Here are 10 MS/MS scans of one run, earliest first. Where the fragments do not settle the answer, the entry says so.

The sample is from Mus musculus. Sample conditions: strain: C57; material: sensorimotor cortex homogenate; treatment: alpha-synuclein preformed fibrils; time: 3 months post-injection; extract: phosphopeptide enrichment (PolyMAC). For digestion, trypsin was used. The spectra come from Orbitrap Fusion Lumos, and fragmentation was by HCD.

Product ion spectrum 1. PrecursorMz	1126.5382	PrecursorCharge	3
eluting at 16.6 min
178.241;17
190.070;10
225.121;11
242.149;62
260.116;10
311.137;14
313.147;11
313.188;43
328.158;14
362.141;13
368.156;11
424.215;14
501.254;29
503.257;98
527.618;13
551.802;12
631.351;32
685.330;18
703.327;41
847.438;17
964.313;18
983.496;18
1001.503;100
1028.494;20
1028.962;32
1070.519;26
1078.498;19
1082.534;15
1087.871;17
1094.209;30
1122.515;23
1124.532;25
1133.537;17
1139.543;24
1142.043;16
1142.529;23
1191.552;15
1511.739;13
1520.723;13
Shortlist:
  IQAQQQATKPSKEVSGPNETSS[Phospho]PGSEKPSGSR (confidence 0.85)
Explained peaks:
178.241;17 <n/a>
190.070;10 <n/a>
225.121;11 <b2-NH3>
242.149;62 <b2>
260.116;10 <n/a>
311.137;14 <n/a>
313.147;11 <n/a>
313.188;43 <b3>
328.158;14 <n/a>
362.141;13 <n/a>
368.156;11 <n/a>
424.215;14 <y8++>
501.254;29 <y10++>
503.257;98 <y5>
527.618;13 <n/a>
551.802;12 <n/a>
631.351;32 <y6>
685.330;18 <n/a>
703.327;41 <n/a>
847.438;17 <n/a>
964.313;18 <n/a>
983.496;18 <y10-H2O>
1001.503;100 <y10>
1028.494;20 <n/a>
1028.962;32 <n/a>
1070.519;26 <y11-H3PO4>
1078.498;19 <n/a>
1082.534;15 <n/a>
1087.871;17 <n/a>
1094.209;30 <n/a>
1122.515;23 <n/a>
1124.532;25 <n/a>
1133.537;17 <n/a>
1139.543;24 <n/a>
1142.043;16 <y23-H3PO4++>
1142.529;23 <n/a>
1191.552;15 <n/a>
1511.739;13 <n/a>
1520.723;13 <n/a>

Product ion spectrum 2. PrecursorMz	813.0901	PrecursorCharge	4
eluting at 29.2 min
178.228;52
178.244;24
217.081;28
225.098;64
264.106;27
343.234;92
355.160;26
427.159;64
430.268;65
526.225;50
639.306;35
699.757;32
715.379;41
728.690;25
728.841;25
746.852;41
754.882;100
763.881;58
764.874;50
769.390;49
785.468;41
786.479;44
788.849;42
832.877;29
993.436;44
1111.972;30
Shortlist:
  HSSDVLKEES[Phospho]EDDQNHSDEDNTEVSPVK (confidence 0.65)
  HSSDVLKEESEDDQNHS[Phospho]DEDNTEVSPVK (confidence 0.15)
  HSSDVLKEESEDDQNHSDEDNT[Phospho]EVSPVK (confidence 0.05)
The site of the modification is ambiguous.
Explained peaks under the best match:
178.228;52 <n/a>
178.244;24 <n/a>
217.081;28 <n/a>
225.098;64 <b2>
264.106;27 <n/a>
343.234;92 <y3>
355.160;26 <n/a>
427.159;64 <b4>
430.268;65 <y4>
526.225;50 <b5>
639.306;35 <b6>
699.757;32 <n/a>
715.379;41 <n/a>
728.690;25 <n/a>
728.841;25 <y13++>
746.852;41 <n/a>
754.882;100 <n/a>
763.881;58 <n/a>
764.874;50 <n/a>
769.390;49 <n/a>
785.468;41 <n/a>
786.479;44 <n/a>
788.849;42 <n/a>
832.877;29 <n/a>
993.436;44 <n/a>
1111.972;30 <n/a>

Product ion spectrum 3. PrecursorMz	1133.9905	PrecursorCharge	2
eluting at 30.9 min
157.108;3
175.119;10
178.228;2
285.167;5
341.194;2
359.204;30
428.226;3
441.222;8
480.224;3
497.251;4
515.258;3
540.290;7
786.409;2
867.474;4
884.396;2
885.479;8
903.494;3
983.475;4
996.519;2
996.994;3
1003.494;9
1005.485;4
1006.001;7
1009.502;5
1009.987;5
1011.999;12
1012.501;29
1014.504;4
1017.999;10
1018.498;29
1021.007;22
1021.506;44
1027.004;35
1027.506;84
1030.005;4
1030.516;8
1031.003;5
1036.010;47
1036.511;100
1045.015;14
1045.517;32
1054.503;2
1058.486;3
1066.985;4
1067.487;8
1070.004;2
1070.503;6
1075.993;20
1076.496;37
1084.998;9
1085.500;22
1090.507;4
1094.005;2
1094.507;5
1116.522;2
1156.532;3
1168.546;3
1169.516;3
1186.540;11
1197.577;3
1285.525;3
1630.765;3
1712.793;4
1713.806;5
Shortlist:
  RQSS[Phospho]VTSQSQDVASLSS[Phospho]PSR (confidence 0.45)
  RQS[Phospho]SVTSQSQDVASLSS[Phospho]PSR (confidence 0.30)
The site of the modification is ambiguous.
Explained peaks under the best match:
157.108;3 <y1-H2O>
175.119;10 <y1>
178.228;2 <n/a>
285.167;5 <b2>
341.194;2 <y3-H2O>
359.204;30 <y3>
428.226;3 <y4-H3PO4>
441.222;8 <b4-H3PO4>
480.224;3 <n/a>
497.251;4 <n/a>
515.258;3 <y5-H3PO4>
540.290;7 <b5-H3PO4>
786.409;2 <y8-H3PO4>
867.474;4 <n/a>
884.396;2 <y8>
885.479;8 <y9-H3PO4>
903.494;3 <n/a>
983.475;4 <y9>
996.519;2 <n/a>
996.994;3 <n/a>
1003.494;9 <n/a>
1005.485;4 <n/a>
1006.001;7 <n/a>
1009.502;5 <n/a>
1009.987;5 <n/a>
1011.999;12 <n/a>
1012.501;29 <n/a>
1014.504;4 <n/a>
1017.999;10 <n/a>
1018.498;29 <n/a>
1021.007;22 <n/a>
1021.506;44 <n/a>
1027.004;35 <n/a>
1027.506;84 <n/a>
1030.005;4 <n/a>
1030.516;8 <n/a>
1031.003;5 <n/a>
1036.010;47 <n/a>
1036.511;100 <n/a>
1045.015;14 <n/a>
1045.517;32 <n/a>
1054.503;2 <n/a>
1058.486;3 <n/a>
1066.985;4 <n/a>
1067.487;8 <n/a>
1070.004;2 <n/a>
1070.503;6 <n/a>
1075.993;20 <n/a>
1076.496;37 <n/a>
1084.998;9 <precursor-H3PO4++>
1085.500;22 <precursor-H3PO4++ iso1>
1090.507;4 <n/a>
1094.005;2 <n/a>
1094.507;5 <n/a>
1116.522;2 <n/a>
1156.532;3 <n/a>
1168.546;3 <n/a>
1169.516;3 <b10>
1186.540;11 <b11-H3PO4>
1197.577;3 <n/a>
1285.525;3 <n/a>
1630.765;3 <n/a>
1712.793;4 <n/a>
1713.806;5 <n/a>

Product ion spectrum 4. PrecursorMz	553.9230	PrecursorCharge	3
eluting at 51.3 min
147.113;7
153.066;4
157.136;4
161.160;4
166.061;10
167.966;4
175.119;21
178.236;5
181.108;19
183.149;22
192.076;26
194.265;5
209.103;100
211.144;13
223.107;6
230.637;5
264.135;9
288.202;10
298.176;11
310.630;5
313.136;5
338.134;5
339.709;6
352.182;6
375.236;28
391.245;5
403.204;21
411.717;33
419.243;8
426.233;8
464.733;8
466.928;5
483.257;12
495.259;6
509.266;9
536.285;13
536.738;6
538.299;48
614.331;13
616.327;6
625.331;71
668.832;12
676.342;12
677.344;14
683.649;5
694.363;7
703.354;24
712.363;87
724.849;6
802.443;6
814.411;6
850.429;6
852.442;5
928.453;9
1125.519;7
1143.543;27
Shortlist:
  AHPLSQS[Phospho]FSSYSIR (confidence 0.70)
  AHPLS[Phospho]QSFSSYSIR (confidence 0.25)
The site of the modification is ambiguous.
Explained peaks under the best match:
147.113;7 <n/a>
153.066;4 <n/a>
157.136;4 <n/a>
161.160;4 <n/a>
166.061;10 <n/a>
167.966;4 <n/a>
175.119;21 <y1>
178.236;5 <n/a>
181.108;19 <a2>
183.149;22 <int. PL-CO>
192.076;26 <n/a>
194.265;5 <n/a>
209.103;100 <b2>
211.144;13 <int. PL>
223.107;6 <n/a>
230.637;5 <n/a>
264.135;9 <n/a>
288.202;10 <y2>
298.176;11 <int. PLS>
310.630;5 <n/a>
313.136;5 <n/a>
338.134;5 <int. SSY>
339.709;6 <n/a>
352.182;6 <b7-H3PO4++>
375.236;28 <y3>
391.245;5 <a4>
403.204;21 <n/a>
411.717;33 <n/a>
419.243;8 <b4>
426.233;8 <int. PLSQ>
464.733;8 <y8-H3PO4++>
466.928;5 <n/a>
483.257;12 <n/a>
495.259;6 <n/a>
509.266;9 <n/a>
536.285;13 <n/a>
536.738;6 <n/a>
538.299;48 <y4>
614.331;13 <n/a>
616.327;6 <n/a>
625.331;71 <y5>
668.832;12 <n/a>
676.342;12 <n/a>
677.344;14 <y12-H3PO4++>
683.649;5 <n/a>
694.363;7 <n/a>
703.354;24 <b7-H3PO4>
712.363;87 <y6>
724.849;6 <n/a>
802.443;6 <n/a>
814.411;6 <n/a>
850.429;6 <b8-H3PO4>
852.442;5 <n/a>
928.453;9 <y8-H3PO4>
1125.519;7 <n/a>
1143.543;27 <y10-H3PO4>

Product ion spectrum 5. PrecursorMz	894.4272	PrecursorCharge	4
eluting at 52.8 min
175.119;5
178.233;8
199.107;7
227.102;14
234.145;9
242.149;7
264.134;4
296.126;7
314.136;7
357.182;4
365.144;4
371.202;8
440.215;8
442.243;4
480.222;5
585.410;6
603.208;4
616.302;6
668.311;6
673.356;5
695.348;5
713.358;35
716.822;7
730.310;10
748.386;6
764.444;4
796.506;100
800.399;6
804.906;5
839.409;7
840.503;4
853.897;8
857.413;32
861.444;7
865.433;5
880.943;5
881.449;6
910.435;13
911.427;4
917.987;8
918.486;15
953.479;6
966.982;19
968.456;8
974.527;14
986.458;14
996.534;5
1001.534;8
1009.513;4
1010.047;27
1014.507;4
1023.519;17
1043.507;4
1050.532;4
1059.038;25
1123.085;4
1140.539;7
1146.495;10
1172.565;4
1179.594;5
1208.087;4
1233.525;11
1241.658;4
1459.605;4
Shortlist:
  LQES[Phospho]PKLSQANGTRDIILAPESC[Carbamidomethyl]EGSPSSAHSK (confidence 0.75)
  LQESPKLS[Phospho]QANGTRDIILAPESC[Carbamidomethyl]EGSPSSAHSK (confidence 0.10)
The site of the modification is ambiguous.
Explained peaks under the best match:
175.119;5 <n/a>
178.233;8 <n/a>
199.107;7 <n/a>
227.102;14 <n/a>
234.145;9 <y2>
242.149;7 <b2>
264.134;4 <n/a>
296.126;7 <int. PES-H2O>
314.136;7 <int. PES>
357.182;4 <y7++>
365.144;4 <n/a>
371.202;8 <y3>
440.215;8 <b4-H3PO4>
442.243;4 <y4>
480.222;5 <int. PSSAH>
585.410;6 <n/a>
603.208;4 <int. PESC[Carbamidomethyl]E>
616.302;6 <y6>
668.311;6 <n/a>
673.356;5 <n/a>
695.348;5 <y7-H2O>
713.358;35 <y7>
716.822;7 <n/a>
730.310;10 <y14++>
748.386;6 <n/a>
764.444;4 <n/a>
796.506;100 <n/a>
800.399;6 <y8>
804.906;5 <n/a>
839.409;7 <y9-H2O>
840.503;4 <n/a>
853.897;8 <n/a>
857.413;32 <y9>
861.444;7 <n/a>
865.433;5 <n/a>
880.943;5 <n/a>
881.449;6 <n/a>
910.435;13 <n/a>
911.427;4 <n/a>
917.987;8 <n/a>
918.486;15 <n/a>
953.479;6 <n/a>
966.982;19 <n/a>
968.456;8 <y10-H2O>
974.527;14 <n/a>
986.458;14 <y10>
996.534;5 <n/a>
1001.534;8 <n/a>
1009.513;4 <n/a>
1010.047;27 <n/a>
1014.507;4 <b18-NH3++>
1023.519;17 <n/a>
1043.507;4 <n/a>
1050.532;4 <n/a>
1059.038;25 <n/a>
1123.085;4 <n/a>
1140.539;7 <n/a>
1146.495;10 <y11>
1172.565;4 <n/a>
1179.594;5 <n/a>
1208.087;4 <n/a>
1233.525;11 <y12>
1241.658;4 <n/a>
1459.605;4 <y14>

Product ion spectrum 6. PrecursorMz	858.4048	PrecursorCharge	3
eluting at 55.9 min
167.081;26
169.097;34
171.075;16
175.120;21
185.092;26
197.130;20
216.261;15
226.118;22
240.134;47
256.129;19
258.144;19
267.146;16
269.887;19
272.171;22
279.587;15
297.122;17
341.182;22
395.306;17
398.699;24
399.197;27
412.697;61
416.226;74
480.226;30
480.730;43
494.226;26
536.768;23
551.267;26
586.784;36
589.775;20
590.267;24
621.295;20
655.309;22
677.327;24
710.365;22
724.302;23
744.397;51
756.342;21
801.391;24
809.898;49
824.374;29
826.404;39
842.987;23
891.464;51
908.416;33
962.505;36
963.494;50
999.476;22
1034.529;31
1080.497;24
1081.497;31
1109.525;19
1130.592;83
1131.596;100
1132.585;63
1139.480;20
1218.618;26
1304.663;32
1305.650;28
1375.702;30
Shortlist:
  ASPQHS[Phospho]PHYLASSPAAFNTLPSGR (confidence 0.75)
  AS[Phospho]PQHSPHYLASSPAAFNTLPSGR (confidence 0.20)
The site of the modification is ambiguous.
Explained peaks under the best match:
167.081;26 <n/a>
169.097;34 <n/a>
171.075;16 <n/a>
175.120;21 <y1>
185.092;26 <n/a>
197.130;20 <n/a>
216.261;15 <n/a>
226.118;22 <n/a>
240.134;47 <int. PAA>
256.129;19 <b3>
258.144;19 <n/a>
267.146;16 <n/a>
269.887;19 <n/a>
272.171;22 <n/a>
279.587;15 <n/a>
297.122;17 <n/a>
341.182;22 <n/a>
395.306;17 <n/a>
398.699;24 <n/a>
399.197;27 <y4-NH3>
412.697;61 <b8-H3PO4++>
416.226;74 <y4>
480.226;30 <n/a>
480.730;43 <n/a>
494.226;26 <b9-H3PO4++>
536.768;23 <n/a>
551.267;26 <n/a>
586.784;36 <n/a>
589.775;20 <n/a>
590.267;24 <b6-H3PO4>
621.295;20 <n/a>
655.309;22 <n/a>
677.327;24 <n/a>
710.365;22 <n/a>
724.302;23 <n/a>
744.397;51 <y7>
756.342;21 <n/a>
801.391;24 <n/a>
809.898;49 <n/a>
824.374;29 <b8-H3PO4>
826.404;39 <n/a>
842.987;23 <n/a>
891.464;51 <y8>
908.416;33 <n/a>
962.505;36 <y9>
963.494;50 <n/a>
999.476;22 <n/a>
1034.529;31 <n/a>
1080.497;24 <n/a>
1081.497;31 <n/a>
1109.525;19 <n/a>
1130.592;83 <y11>
1131.596;100 <y11 iso1>
1132.585;63 <n/a>
1139.480;20 <n/a>
1218.618;26 <n/a>
1304.663;32 <y13>
1305.650;28 <n/a>
1375.702;30 <y14>

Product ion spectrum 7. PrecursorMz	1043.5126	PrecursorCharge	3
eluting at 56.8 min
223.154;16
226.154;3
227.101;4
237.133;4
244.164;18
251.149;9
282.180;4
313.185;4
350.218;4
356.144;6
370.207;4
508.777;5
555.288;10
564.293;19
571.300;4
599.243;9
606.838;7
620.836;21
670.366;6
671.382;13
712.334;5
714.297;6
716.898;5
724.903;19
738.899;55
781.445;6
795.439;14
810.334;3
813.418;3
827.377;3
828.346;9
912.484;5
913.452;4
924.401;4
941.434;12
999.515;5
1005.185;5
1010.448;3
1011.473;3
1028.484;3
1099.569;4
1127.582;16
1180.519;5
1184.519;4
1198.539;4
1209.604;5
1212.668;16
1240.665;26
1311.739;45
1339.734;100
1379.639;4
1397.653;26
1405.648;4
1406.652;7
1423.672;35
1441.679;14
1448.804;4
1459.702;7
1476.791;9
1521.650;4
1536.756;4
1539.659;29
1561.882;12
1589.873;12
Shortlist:
  VSIQSRPGSSQLVHIPEETQENISTS[Phospho]PK (confidence 0.80)
  VSIQSRPGSSQLVHIPEETQENIS[Phospho]TSPK (confidence 0.05)
The site of the modification is ambiguous.
Explained peaks under the best match:
223.154;16 <int. HI-CO>
226.154;3 <y2-H2O>
227.101;4 <int. PE>
237.133;4 <int. VH>
244.164;18 <y2>
251.149;9 <int. HI>
282.180;4 <b3-H2O>
313.185;4 <y3-H3PO4>
350.218;4 <int. LVH>
356.144;6 <int. PEE>
370.207;4 <n/a>
508.777;5 <n/a>
555.288;10 <b11-H2O++>
564.293;19 <b11++>
571.300;4 <n/a>
599.243;9 <y5>
606.838;7 <n/a>
620.836;21 <b12++>
670.366;6 <b13++>
671.382;13 <b6>
712.334;5 <y6>
714.297;6 <int. PEETQE>
716.898;5 <n/a>
724.903;19 <n/a>
738.899;55 <b14++>
781.445;6 <n/a>
795.439;14 <b15++>
810.334;3 <n/a>
813.418;3 <n/a>
827.377;3 <n/a>
828.346;9 <n/a>
912.484;5 <b9>
913.452;4 <n/a>
924.401;4 <n/a>
941.434;12 <n/a>
999.515;5 <b10>
1005.185;5 <n/a>
1010.448;3 <n/a>
1011.473;3 <n/a>
1028.484;3 <n/a>
1099.569;4 <n/a>
1127.582;16 <b11>
1180.519;5 <n/a>
1184.519;4 <y10>
1198.539;4 <n/a>
1209.604;5 <n/a>
1212.668;16 <a12>
1240.665;26 <b12>
1311.739;45 <a13>
1339.734;100 <b13>
1379.639;4 <n/a>
1397.653;26 <n/a>
1405.648;4 <n/a>
1406.652;7 <y25-NH3++>
1423.672;35 <n/a>
1441.679;14 <y13-H3PO4>
1448.804;4 <a14>
1459.702;7 <n/a>
1476.791;9 <b14>
1521.650;4 <y13-H2O>
1536.756;4 <n/a>
1539.659;29 <y13>
1561.882;12 <a15>
1589.873;12 <b15>

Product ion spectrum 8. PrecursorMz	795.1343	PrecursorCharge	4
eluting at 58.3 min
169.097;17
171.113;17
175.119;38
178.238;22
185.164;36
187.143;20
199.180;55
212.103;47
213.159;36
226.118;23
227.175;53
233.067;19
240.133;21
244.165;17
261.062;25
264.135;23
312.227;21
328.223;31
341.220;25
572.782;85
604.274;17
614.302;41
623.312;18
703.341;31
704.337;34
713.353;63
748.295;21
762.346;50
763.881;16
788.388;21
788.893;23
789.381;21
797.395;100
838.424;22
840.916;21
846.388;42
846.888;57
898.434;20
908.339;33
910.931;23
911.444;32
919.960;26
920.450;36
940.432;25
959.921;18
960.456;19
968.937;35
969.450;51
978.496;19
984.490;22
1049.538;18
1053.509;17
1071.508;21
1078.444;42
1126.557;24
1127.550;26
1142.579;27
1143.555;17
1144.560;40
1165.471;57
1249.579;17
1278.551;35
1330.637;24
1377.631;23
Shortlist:
  LLTPNPGYGTQVGTSPAPTT[Phospho]PTEEEDLRR (confidence 0.85)
  LLTPNPGYGTQVGTSPAPT[Phospho]TPTEEEDLRR (confidence 0.05)
The site of the modification is ambiguous.
Explained peaks under the best match:
169.097;17 <int. PA>
171.113;17 <n/a>
175.119;38 <y1>
178.238;22 <n/a>
185.164;36 <n/a>
187.143;20 <n/a>
199.180;55 <a2>
212.103;47 <int. PN>
213.159;36 <n/a>
226.118;23 <n/a>
227.175;53 <b2>
233.067;19 <n/a>
240.133;21 <n/a>
244.165;17 <n/a>
261.062;25 <n/a>
264.135;23 <n/a>
312.227;21 <n/a>
328.223;31 <b3>
341.220;25 <n/a>
572.782;85 <y9++>
604.274;17 <int. PGYGTQ>
614.302;41 <y10-H3PO4++>
623.312;18 <n/a>
703.341;31 <n/a>
704.337;34 <n/a>
713.353;63 <y12-H3PO4++>
748.295;21 <n/a>
762.346;50 <y12++>
763.881;16 <n/a>
788.388;21 <n/a>
788.893;23 <n/a>
789.381;21 <n/a>
797.395;100 <y14-H3PO4++>
838.424;22 <n/a>
840.916;21 <y15-H3PO4++>
846.388;42 <y14++>
846.888;57 <y14++ iso1>
898.434;20 <n/a>
908.339;33 <n/a>
910.931;23 <n/a>
911.444;32 <n/a>
919.960;26 <y17-H3PO4++>
920.450;36 <n/a>
940.432;25 <y16++>
959.921;18 <y17-H2O++>
960.456;19 <n/a>
968.937;35 <y17++>
969.450;51 <n/a>
978.496;19 <n/a>
984.490;22 <n/a>
1049.538;18 <n/a>
1053.509;17 <n/a>
1071.508;21 <n/a>
1078.444;42 <n/a>
1126.557;24 <y9-H2O>
1127.550;26 <y9-H2O iso1>
1142.579;27 <b11>
1143.555;17 <n/a>
1144.560;40 <y9>
1165.471;57 <n/a>
1249.579;17 <n/a>
1278.551;35 <n/a>
1330.637;24 <n/a>
1377.631;23 <n/a>

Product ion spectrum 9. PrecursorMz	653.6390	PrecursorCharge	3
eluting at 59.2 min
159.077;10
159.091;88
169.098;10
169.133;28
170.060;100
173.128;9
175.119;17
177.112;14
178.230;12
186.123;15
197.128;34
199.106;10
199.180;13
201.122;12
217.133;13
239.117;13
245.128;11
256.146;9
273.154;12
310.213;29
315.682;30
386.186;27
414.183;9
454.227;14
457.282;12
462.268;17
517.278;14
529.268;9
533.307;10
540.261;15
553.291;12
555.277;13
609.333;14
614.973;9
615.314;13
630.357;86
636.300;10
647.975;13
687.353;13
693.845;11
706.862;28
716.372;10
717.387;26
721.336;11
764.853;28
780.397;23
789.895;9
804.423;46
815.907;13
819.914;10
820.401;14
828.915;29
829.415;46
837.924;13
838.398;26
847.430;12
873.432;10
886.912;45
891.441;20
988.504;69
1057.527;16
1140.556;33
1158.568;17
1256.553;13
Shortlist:
  WPFSGKTS[Phospho]PSSSPASLSR (confidence 0.98)
Explained peaks:
159.077;10 <int. AS>
159.091;88 <immonium W>
169.098;10 <int. PA>
169.133;28 <n/a>
170.060;100 <n/a>
173.128;9 <int. SL-CO>
175.119;17 <y1>
177.112;14 <n/a>
178.230;12 <n/a>
186.123;15 <int. GK>
197.128;34 <n/a>
199.106;10 <n/a>
199.180;13 <n/a>
201.122;12 <int. SL>
217.133;13 <n/a>
239.117;13 <n/a>
245.128;11 <y2-NH3>
256.146;9 <a2>
273.154;12 <int. SGK>
310.213;29 <n/a>
315.682;30 <y6++>
386.186;27 <n/a>
414.183;9 <n/a>
454.227;14 <n/a>
457.282;12 <n/a>
462.268;17 <y4>
517.278;14 <int. PFSGK>
529.268;9 <n/a>
533.307;10 <y5>
540.261;15 <n/a>
553.291;12 <n/a>
555.277;13 <n/a>
609.333;14 <n/a>
614.973;9 <n/a>
615.314;13 <n/a>
630.357;86 <y6>
636.300;10 <n/a>
647.975;13 <n/a>
687.353;13 <n/a>
693.845;11 <n/a>
706.862;28 <n/a>
716.372;10 <n/a>
717.387;26 <y7>
721.336;11 <y14++>
764.853;28 <y15++>
780.397;23 <n/a>
789.895;9 <n/a>
804.423;46 <y8>
815.907;13 <n/a>
819.914;10 <n/a>
820.401;14 <n/a>
828.915;29 <n/a>
829.415;46 <n/a>
837.924;13 <y17-H3PO4++>
838.398;26 <n/a>
847.430;12 <n/a>
873.432;10 <b8-H3PO4>
886.912;45 <y17++>
891.441;20 <n/a>
988.504;69 <y10>
1057.527;16 <n/a>
1140.556;33 <n/a>
1158.568;17 <y12-H3PO4>
1256.553;13 <y12>

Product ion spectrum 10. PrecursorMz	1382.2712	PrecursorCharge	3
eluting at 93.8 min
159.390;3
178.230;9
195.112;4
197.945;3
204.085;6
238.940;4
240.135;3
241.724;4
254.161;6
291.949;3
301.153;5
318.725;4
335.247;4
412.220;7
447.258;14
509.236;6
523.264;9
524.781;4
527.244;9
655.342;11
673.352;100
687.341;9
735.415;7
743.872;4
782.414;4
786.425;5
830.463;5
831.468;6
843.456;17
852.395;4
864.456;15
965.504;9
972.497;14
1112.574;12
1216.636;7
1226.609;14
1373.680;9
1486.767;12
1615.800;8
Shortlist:
  RPPGDVLETFNFLENADDS[Phospho]DEEENDMIEGIPEGKDK (confidence 0.90)
Explained peaks:
159.390;3 <n/a>
178.230;9 <n/a>
195.112;4 <int. PP>
197.945;3 <n/a>
204.085;6 <n/a>
238.940;4 <n/a>
240.135;3 <n/a>
241.724;4 <n/a>
254.161;6 <b2>
291.949;3 <n/a>
301.153;5 <n/a>
318.725;4 <n/a>
335.247;4 <n/a>
412.220;7 <int. PEGK>
447.258;14 <y4>
509.236;6 <n/a>
523.264;9 <b5>
524.781;4 <n/a>
527.244;9 <int. PEGKD>
655.342;11 <y6-H2O>
673.352;100 <y6>
687.341;9 <b12++>
735.415;7 <b7>
743.872;4 <n/a>
782.414;4 <n/a>
786.425;5 <y7>
830.463;5 <n/a>
831.468;6 <n/a>
843.456;17 <y8>
852.395;4 <y15++>
864.456;15 <b8>
965.504;9 <b9>
972.497;14 <y9>
1112.574;12 <b10>
1216.636;7 <y11>
1226.609;14 <b11>
1373.680;9 <b12>
1486.767;12 <b13>
1615.800;8 <b14>